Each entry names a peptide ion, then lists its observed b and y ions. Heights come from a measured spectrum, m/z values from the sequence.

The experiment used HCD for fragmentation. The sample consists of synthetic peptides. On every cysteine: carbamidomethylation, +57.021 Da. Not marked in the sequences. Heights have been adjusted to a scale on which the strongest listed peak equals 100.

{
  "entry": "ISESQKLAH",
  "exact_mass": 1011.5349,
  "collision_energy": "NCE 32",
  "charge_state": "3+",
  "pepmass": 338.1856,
  "peakList": [[683.383,25,"y6"],[673.352,6,"b6"],[596.352,4,"y5"],[468.293,23,"y4"],[450.233,4,"y8^2"],[406.717,3,"y7^2"],[342.195,17,"y6^2"],[340.198,24,"y3"],[227.114,38,"y2"],[156.077,100,"y1"]]
}

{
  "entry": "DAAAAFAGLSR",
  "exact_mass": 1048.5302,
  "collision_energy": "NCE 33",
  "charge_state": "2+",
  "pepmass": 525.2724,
  "peakList": [[863.473,18,"y9"],[792.436,46,"y8"],[721.399,70,"y7"],[650.362,67,"y6"],[547.251,2,"b6"],[503.294,48,"y5"],[432.257,39,"y4"],[400.183,14,"b5"],[375.235,4,"y3"],[329.146,41,"b4"],[325.685,3,"y6^2"],[262.151,7,"y2"],[258.108,100,"b3"],[187.071,92,"b2"],[175.119,7,"y1"]]
}

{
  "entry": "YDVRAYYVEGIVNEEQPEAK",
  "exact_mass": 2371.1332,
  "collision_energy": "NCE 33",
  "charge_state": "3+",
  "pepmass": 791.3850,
  "peakList": [[1428.716,4,"b12"],[1342.649,2,"y12"],[1329.647,23,"b11"],[1216.563,70,"b10"],[1213.606,8,"y11"],[1159.542,15,"b9"],[1156.584,2,"y10"],[1043.500,34,"y9"],[1030.499,23,"b8"],[944.432,56,"y8"],[931.431,42,"b7"],[830.389,18,"y7"],[768.367,20,"b6"],[701.346,22,"y6"],[608.785,5,"b10^2"],[605.304,2,"b5"],[580.275,4,"b9^2"],[572.304,10,"y5"],[534.267,2,"b4"],[515.753,2,"b8^2"],[466.219,5,"b7^2"],[444.245,100,"y4"],[384.687,1,"b6^2"],[347.193,2,"y3"],[279.098,1,"b2"],[218.150,25,"y2"],[147.113,7,"y1"]]
}

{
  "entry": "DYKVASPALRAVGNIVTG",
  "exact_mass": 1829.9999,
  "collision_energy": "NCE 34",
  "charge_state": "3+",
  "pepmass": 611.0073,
  "peakList": [[1442.775,2,"b14"],[832.420,1,"b8"],[827.967,4,"b16^2"],[778.433,33,"b15^2"],[721.891,99,"b14^2"],[664.870,14,"b13^2"],[664.330,13,"b6"],[636.359,8,"b12^2"],[586.825,2,"b11^2"],[577.298,13,"b5"],[506.261,29,"b4"],[407.193,12,"b3"],[279.098,4,"b2"],[276.155,4,"y3"],[177.087,100,"y2"]]
}

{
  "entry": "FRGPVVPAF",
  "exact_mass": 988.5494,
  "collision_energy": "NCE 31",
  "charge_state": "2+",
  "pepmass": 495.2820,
  "peakList": [[824.478,17,"b8"],[656.388,100,"b6"],[557.319,20,"b5"],[433.245,1,"y4"],[377.224,5,"b7^2"],[334.176,44,"y3"],[328.698,2,"b6^2"],[304.177,4,"b2"],[237.123,9,"y2"],[166.086,18,"y1"]]
}

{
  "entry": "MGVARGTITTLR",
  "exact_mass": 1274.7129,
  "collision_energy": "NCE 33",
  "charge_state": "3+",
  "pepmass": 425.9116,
  "peakList": [[761.452,6,"y7"],[673.345,2,"b7"],[603.382,2,"y5"],[572.844,100,"y11^2"],[544.333,14,"y10^2"],[494.799,10,"y9^2"],[490.298,8,"y4"],[389.251,3,"y3"],[288.203,1,"y2"],[189.069,3,"b2"],[175.119,9,"y1"]]
}

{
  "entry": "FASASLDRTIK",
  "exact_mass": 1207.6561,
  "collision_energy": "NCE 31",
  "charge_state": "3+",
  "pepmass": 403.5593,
  "peakList": [[990.558,3,"y9"],[903.526,16,"y8"],[832.489,63,"y7"],[745.457,27,"y6"],[632.373,39,"y5"],[531.301,56,"y10^2"],[517.346,22,"y4"],[495.783,100,"y9^2"],[452.267,43,"y8^2"],[416.748,50,"y7^2"],[373.232,10,"y6^2"],[361.245,3,"y3"],[306.145,4,"b3"],[260.197,8,"y2"],[259.176,3,"y4^2"],[219.113,36,"b2"],[147.113,58,"y1"]]
}

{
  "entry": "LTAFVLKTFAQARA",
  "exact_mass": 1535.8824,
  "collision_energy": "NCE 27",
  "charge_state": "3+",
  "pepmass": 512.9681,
  "peakList": [[1005.584,4,"y9"],[892.500,9,"y8"],[764.405,23,"y7"],[724.425,2,"b13^2"],[712.406,55,"y13^2"],[663.357,9,"y6"],[661.883,100,"y12^2"],[645.397,1,"b6"],[626.364,38,"y11^2"],[552.830,20,"y10^2"],[532.313,3,"b5"],[516.289,9,"y5"],[503.296,15,"y9^2"],[446.754,9,"y8^2"],[445.252,6,"y4"],[317.193,3,"y3"],[286.176,2,"b3"],[246.156,2,"y2"],[215.139,18,"b2"]]
}

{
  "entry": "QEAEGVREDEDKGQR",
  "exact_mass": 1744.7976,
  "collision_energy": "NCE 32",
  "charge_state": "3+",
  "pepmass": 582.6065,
  "peakList": [[847.390,3,"y7"],[809.377,19,"y14^2"],[744.856,100,"y13^2"],[732.363,7,"y6"],[709.337,31,"y12^2"],[644.816,80,"y11^2"],[616.305,7,"y10^2"],[603.321,6,"y5"],[566.771,17,"y9^2"],[488.720,2,"y8^2"],[488.294,37,"y4"],[424.199,5,"y7^2"],[366.685,7,"y6^2"],[360.199,20,"y3"],[329.146,4,"b3"],[302.164,15,"y5^2"],[258.108,15,"b2"],[244.651,9,"y4^2"],[175.119,8,"y1"]]
}

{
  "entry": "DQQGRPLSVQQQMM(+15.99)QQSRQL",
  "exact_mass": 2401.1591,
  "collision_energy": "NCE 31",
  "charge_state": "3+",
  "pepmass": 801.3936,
  "peakList": [[1237.628,22,"b11"],[1165.545,20,"y9"],[1109.570,76,"b10"],[1080.044,27,"y18^2"],[1072.010,21,"b18^2"],[1037.487,40,"y8"],[981.511,100,"b9"],[906.446,45,"y7"],[882.443,49,"b8"],[795.411,51,"b7"],[759.411,43,"y6"],[683.347,28,"b12^2"],[631.352,44,"y5"],[619.318,16,"b11^2"],[585.274,53,"b5"],[555.289,20,"b10^2"],[503.294,71,"y4"],[441.725,23,"b8^2"],[416.262,17,"y3"],[244.093,61,"b2"],[132.102,14,"y1"]]
}